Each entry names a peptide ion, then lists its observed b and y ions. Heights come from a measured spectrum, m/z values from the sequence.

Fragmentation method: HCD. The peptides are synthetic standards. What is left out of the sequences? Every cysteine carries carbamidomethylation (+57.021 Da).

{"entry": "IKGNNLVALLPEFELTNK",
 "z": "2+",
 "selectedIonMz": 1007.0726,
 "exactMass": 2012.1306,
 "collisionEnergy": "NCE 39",
 "mz_values": [147.113,242.186,261.156,299.208,362.203,413.251,475.287,527.294,604.330,640.378,739.446,751.398,810.483,880.441,923.567,977.494,1036.651,1090.578,1262.747,1274.699,1373.767],
 "intensity_values": [48,33,99,17,98,20,70,55,29,37,29,41,36,7,41,100,26,22,6,15,6],
 "assignment": ["y1","b2","y2","b3","y3","b4","y4","b5","y5","b6","b7","y6","b8","y7","b9","y8","b10","y9","b12","y11","y12"]}

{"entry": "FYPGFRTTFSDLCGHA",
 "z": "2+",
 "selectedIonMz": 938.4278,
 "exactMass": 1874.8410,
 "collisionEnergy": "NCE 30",
 "mz_values": [227.114,284.135,311.139,444.166,557.250,783.362,864.894,893.904,906.377,970.478,1117.547,1319.605,1432.690,1565.717,1592.720,1649.742],
 "intensity_values": [83,59,15,33,33,100,9,23,7,8,9,71,24,37,16,35],
 "assignment": ["y2","y3","b2","y4","y5","y14 2+","y15 2+","b15 2+","y8","b8","b9","b11","b12","y14","b13","b14"]}

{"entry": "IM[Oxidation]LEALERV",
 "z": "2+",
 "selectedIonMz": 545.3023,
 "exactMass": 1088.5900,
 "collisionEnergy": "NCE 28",
 "mz_values": [118.086,261.127,274.187,374.211,403.230,415.243,486.763,488.760,503.253,516.314,574.291,587.351,687.375,716.394,829.478,976.513],
 "intensity_values": [1,35,4,9,6,1,3,12,4,9,2,24,1,34,100,13],
 "assignment": ["y1","b2","y2","b3","y3","y7 2+","b8 2+","y8 2+","b4","y4","b5","y5","b6","y6","y7","y8"]}

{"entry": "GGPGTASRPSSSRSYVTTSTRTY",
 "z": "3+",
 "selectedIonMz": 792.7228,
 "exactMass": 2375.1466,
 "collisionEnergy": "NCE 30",
 "mz_values": [115.050,182.081,269.124,283.129,370.172,441.209,599.800,627.310,643.316,684.342,724.847,728.357,774.382,829.405,846.913,875.429,918.945,928.473,1178.569],
 "intensity_values": [8,23,15,31,22,15,95,18,39,51,19,26,24,70,100,31,22,25,37],
 "assignment": ["b2","y1","b4","y2","b5","b6","b13 2+","y5","b14 2+","b8","b15 2+","y6","b16 2+","y7","y15 2+","b18 2+","b19 2+","y8","y10"]}